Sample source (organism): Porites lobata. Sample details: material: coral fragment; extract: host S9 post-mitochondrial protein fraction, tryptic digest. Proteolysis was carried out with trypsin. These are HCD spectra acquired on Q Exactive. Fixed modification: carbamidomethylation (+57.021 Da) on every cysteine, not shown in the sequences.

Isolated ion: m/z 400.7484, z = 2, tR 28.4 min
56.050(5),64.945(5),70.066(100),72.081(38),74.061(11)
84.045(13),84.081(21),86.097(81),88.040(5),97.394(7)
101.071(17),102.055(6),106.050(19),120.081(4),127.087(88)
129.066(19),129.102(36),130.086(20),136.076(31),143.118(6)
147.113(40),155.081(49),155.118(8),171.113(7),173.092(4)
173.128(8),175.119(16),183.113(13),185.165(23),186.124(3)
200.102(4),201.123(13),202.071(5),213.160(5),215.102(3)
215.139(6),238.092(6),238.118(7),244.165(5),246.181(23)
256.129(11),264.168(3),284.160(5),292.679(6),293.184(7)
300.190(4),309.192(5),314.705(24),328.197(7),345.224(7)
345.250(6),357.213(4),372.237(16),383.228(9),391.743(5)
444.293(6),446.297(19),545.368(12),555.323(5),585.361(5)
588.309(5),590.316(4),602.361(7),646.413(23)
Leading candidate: GPTVTVVK (0.99)
Chemical formula: C36H65N9O11 | Calculated mass: 799.4804 Da | Share of listed intensity explained: 60% | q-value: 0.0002 | Precursor neutral mass: 799.482 Da | Stretches of unproven order: none
What each peak is: {"P immonium": 70.066, "a2": 127.087, "b2": 155.081, "y1": 147.113, "V immonium": 72.081, "y1-18": 129.102, "y6-18^2+": 314.705, "y2": 246.181, "y6": 646.413, "K-17 immonium": 84.081, "y1-17": 130.086, "y4": 446.297, "y7^2+": 372.237, "int TV": 201.123, "int TV-18": 183.113, "y5": 545.368, "T immonium": 74.061, "b3": 256.129, "int TV-28": 173.128, "b3-18": 238.118, "y4-17^2+": 215.139, "y3": 345.250, "parent-18^2+": 391.743, "int VTV": 300.190}